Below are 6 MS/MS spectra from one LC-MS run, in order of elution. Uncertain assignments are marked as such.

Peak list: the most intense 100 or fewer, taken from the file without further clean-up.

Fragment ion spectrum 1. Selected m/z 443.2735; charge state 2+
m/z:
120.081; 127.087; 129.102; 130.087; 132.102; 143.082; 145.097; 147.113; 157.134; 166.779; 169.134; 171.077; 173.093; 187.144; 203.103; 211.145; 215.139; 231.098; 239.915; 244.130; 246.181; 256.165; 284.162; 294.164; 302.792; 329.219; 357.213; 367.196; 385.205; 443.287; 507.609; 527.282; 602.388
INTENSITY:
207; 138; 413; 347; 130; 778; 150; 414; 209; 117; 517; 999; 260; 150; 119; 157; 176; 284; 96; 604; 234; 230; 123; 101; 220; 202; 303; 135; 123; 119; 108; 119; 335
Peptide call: [Delta:H(2)C(2)]-SGITAALVK [0.85] / other [0.15]
From protein: Elongation factor Ts (tsf, B4F2D2)
Location: 2-10
Assigned peaks: y1-H2O (129.102), y1-NH3 (130.087), a2 (143.082), int. TA-CO (145.097), y1 (147.113), b2 (171.077), int. TA (173.093), int. IT-CO (187.144), int. IT (215.139), int. TAA (244.130), y2 (246.181), a3 (256.165), b3 (284.162), a4 (357.213), b4-H2O (367.196), b4 (385.205), b6 (527.282), y6 (602.388)

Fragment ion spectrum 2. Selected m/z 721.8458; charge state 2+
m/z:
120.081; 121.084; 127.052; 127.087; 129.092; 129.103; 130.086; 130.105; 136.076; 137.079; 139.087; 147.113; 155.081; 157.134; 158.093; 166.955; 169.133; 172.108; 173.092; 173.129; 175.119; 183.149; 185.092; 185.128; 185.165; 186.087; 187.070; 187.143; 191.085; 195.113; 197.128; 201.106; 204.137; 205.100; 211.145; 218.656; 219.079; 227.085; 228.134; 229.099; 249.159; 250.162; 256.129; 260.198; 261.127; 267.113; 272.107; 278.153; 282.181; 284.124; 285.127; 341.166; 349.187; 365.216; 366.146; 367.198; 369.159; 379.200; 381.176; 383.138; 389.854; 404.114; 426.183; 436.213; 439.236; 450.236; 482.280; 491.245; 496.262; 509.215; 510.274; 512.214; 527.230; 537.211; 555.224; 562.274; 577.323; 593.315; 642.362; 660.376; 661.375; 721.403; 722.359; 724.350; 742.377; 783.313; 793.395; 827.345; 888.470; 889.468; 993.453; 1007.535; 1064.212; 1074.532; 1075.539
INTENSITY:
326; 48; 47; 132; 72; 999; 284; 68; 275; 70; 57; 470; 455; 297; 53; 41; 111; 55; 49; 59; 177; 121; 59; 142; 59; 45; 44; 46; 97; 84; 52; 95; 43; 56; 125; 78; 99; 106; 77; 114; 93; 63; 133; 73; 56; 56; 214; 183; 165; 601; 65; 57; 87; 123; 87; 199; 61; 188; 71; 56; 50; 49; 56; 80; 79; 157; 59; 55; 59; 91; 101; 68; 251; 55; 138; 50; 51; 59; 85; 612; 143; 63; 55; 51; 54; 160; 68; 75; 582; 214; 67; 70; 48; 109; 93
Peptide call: C[Pyro-carbamidomethyl]KPGEPMPLATMK [0.75] / other [0.25]
Assigned peaks: y1-H2O (129.103), y1-NH3 (130.086), y1-H2O M+1 (130.105), y1 (147.113), y2-NH3 (261.127), b2 (272.107), y2 (278.153), int. PLA (282.181), int. PGE (284.124), int. PGE M+1 (285.127), a3 (341.166), b3 (369.159), y3 (379.200), int. PGEP (381.176), b4 (426.183), int. PMPL (439.236), y4 (450.236), int. PMPLA (510.274), int. PGEPM (512.214), a5 (527.230), b5-H2O (537.211), b5 (555.224), y6-H2O (642.362), y6 (660.376), y6 M+1 (661.375), b7 (783.313), y8 (888.470), y8 M+1 (889.468), b9 (993.453), y10 (1074.532), y10 M+1 (1075.539)

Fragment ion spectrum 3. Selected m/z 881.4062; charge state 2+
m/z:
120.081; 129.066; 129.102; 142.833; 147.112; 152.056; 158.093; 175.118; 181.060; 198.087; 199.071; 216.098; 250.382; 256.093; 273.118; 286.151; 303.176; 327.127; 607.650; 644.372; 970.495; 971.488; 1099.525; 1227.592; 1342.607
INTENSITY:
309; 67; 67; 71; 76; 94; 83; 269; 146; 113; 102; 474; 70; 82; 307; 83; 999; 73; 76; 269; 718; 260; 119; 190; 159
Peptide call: SQGFN[Deamidated]GAEPNDLLDQR [0.90]
Elemental formula: C73H112N22O29
From protein: Flagellar hook-associated protein 1 (flgK, B4EYN0)
Location: 187-202
Assigned peaks: imm F (120.081), int. GA (129.066), y1-NH3 (158.093), y1 (175.118), b2-H2O (198.087), b2-NH3 (199.071), b2 (216.098), b3-NH3 (256.093), b3 (273.118), y2-NH3 (286.151), y2 (303.176), int. PND (327.127), y5 (644.372), y8 (970.495), y9 (1099.525), y11 (1227.592), y12 (1342.607)

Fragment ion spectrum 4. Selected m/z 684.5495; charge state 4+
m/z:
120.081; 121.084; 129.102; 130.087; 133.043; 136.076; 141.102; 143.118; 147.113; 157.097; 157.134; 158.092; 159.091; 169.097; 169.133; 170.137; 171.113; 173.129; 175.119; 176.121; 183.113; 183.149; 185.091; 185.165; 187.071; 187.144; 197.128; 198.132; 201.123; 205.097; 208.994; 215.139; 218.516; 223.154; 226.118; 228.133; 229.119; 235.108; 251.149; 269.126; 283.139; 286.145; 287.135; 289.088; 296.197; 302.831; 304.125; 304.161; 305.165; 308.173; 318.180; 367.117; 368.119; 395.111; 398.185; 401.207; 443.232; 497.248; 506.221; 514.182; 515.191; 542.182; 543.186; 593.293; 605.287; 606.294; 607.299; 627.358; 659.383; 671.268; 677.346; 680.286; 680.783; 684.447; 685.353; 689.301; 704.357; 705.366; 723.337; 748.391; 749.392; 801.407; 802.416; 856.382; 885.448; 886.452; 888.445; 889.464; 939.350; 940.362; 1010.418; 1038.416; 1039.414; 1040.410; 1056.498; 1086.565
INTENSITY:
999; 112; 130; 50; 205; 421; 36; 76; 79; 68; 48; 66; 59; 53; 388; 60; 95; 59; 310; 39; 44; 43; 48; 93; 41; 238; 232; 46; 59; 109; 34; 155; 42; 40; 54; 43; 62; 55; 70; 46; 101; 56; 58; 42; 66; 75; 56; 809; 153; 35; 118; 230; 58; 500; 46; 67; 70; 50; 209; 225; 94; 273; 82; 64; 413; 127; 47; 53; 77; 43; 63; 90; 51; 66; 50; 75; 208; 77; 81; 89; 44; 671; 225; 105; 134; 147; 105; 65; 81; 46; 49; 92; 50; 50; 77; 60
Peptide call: C[Pyro-carbamidomethyl]GGHFPYHVHTTYC[Carbamidomethyl]FSPVVSDER [0.70] / other [0.30]
Assigned peaks: imm F (120.081), imm F M+1 (121.084), imm C(cam) (133.043), imm Y (136.076), int. SP-CO (157.097), y1-NH3 (158.092), int. PV-CO (169.133), int. PV-CO M+1 (170.137), y1 (175.119), y1 M+1 (176.121), int. SP (185.091), int. PV (197.128), int. PV M+1 (198.132), int. FS (235.108), y2-NH3 (287.135), int. PVV (296.197), y2 (304.161), y2 M+1 (305.165), a4 (367.117), a4 M+1 (368.119), b4 (395.111), int. PYH (398.185), y7²⁺ (401.207), int. PYHV (497.248), y4 (506.221), b5 (542.182), b5 M+1 (543.186), y5 (605.287), y5 M+1 (606.294), y5 M+2 (607.299), parent-NH3⁴⁺ (680.286), b12²⁺ (689.301), y6 (704.357), y6 M+1 (705.366), y7 (801.407), y7 M+1 (802.416), y8 (888.445), b8 (939.350), b9 (1038.416), b9 M+1 (1039.414), b9 M+2 (1040.410)

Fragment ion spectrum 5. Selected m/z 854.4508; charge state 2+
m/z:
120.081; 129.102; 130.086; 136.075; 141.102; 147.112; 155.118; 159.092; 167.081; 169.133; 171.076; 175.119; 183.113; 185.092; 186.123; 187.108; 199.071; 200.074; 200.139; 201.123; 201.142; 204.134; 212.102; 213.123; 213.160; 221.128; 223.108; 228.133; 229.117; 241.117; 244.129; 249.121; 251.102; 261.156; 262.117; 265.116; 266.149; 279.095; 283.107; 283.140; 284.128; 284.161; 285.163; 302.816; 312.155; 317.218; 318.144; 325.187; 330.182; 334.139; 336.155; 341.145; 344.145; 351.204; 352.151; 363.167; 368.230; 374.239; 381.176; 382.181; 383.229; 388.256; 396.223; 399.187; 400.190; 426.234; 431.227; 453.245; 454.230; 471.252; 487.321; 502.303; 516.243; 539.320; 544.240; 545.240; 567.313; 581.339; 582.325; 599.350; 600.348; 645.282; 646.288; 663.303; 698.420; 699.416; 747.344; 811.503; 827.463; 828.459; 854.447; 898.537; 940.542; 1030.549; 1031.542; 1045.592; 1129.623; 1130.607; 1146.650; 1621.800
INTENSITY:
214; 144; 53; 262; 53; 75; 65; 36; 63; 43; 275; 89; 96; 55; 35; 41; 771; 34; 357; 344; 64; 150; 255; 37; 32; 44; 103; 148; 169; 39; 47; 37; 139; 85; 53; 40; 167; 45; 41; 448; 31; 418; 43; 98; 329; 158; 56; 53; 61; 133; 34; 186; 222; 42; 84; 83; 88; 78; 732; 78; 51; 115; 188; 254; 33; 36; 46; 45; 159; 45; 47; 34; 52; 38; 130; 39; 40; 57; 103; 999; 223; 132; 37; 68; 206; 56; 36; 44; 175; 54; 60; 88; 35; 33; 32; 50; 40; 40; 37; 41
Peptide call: [Delta:H(2)C(2)]-DGISYTFSIVPNALGK [0.90]
From protein: Formate acetyltransferase (pflB, B4EV98)
Location: 662-677
Assigned peaks: imm F (120.081), y1-H2O (129.102), y1-NH3 (130.086), imm Y (136.075), y1 (147.112), a2 (171.076), int. IS-H2O (183.113), y2-H2O (186.123), y2-NH3 (187.108), b2 (199.071), b2 M+1 (200.074), int. IS (201.123), y2 (204.134), int. PN (212.102), int. IV (213.160), int. TF-CO (221.128), int. SY-CO (223.108), int. TF (249.121), int. SY (251.102), int. YT (265.116), int. PNA (283.140), a3 (284.161), a3 M+1 (285.163), b3 (312.155), y3 (317.218), int. TFS-H2O (318.144), int. SYT-H2O (334.139), int. TFS (336.155), int. SYT (352.151), b4-H2O (381.176), b4-H2O M+1 (382.181), y4 (388.256), int. PNAL (396.223), b4 (399.187), b4 M+1 (400.190), int. PNALG (453.245), y5 (502.303), b5-H2O (544.240), b5-H2O M+1 (545.240), y6-NH3 (582.325), y6 (599.350), b6-H2O (645.282), b6-H2O M+1 (646.288), b6 (663.303), y7 (698.420), y8 (811.503), parent²⁺ (854.447), y9 (898.537), y11-NH3 (1129.623), y11 (1146.650)

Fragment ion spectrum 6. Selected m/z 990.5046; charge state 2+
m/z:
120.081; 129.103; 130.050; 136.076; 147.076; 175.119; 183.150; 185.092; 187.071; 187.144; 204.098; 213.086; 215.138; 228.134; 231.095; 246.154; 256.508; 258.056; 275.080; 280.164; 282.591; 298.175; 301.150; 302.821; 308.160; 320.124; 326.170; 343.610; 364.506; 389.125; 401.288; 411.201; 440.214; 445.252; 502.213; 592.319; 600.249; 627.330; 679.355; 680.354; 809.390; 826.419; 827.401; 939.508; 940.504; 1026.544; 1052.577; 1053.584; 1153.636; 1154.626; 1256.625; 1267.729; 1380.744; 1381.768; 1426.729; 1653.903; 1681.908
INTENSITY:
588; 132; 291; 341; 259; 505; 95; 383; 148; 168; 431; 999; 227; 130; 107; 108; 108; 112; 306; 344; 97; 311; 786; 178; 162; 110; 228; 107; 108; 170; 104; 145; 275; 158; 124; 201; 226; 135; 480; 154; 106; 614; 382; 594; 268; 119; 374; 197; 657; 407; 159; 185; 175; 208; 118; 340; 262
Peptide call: [Delta:H(2)C(2)]-EGINC[Carbamidomethyl]NLTLLFSFAQAR [0.90]
From protein: Transaldolase (tal, B4F2V2)
Location: 149-165
Assigned peaks: imm F (120.081), y1 (175.119), a2 (185.092), int. LT-CO (187.144), b2 (213.086), int. LT (215.138), int. IN (228.134), y2 (246.154), int. NC[Carbamidomethyl] (275.080), a3 (298.175), b3-H2O (308.160), b3 (326.170), int. NC[Carbamidomethyl]N (389.125), b4 (440.214), y4 (445.252), y5 (592.319), b5 (600.249), y6 (679.355), y6 M+1 (680.354), y7-NH3 (809.390), y7 (826.419), y8 (939.508), y8 M+1 (940.504), y9 (1052.577), y9 M+1 (1053.584), y10 (1153.636), y12 (1380.744)

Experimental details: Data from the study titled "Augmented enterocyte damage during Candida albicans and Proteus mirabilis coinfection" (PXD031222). The study covers Candida albicans and Proteus mirabilis HI4320. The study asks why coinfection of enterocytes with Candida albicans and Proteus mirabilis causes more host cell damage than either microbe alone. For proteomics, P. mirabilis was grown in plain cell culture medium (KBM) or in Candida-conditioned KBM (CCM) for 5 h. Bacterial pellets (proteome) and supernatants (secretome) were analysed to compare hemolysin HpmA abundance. The sample: strain: HI4320; medium: KBM cell culture medium; treatment: none (unconditioned medium); time: 5 h. Enzyme used for proteolysis: trypsin. Data acquired on Q Exactive HF.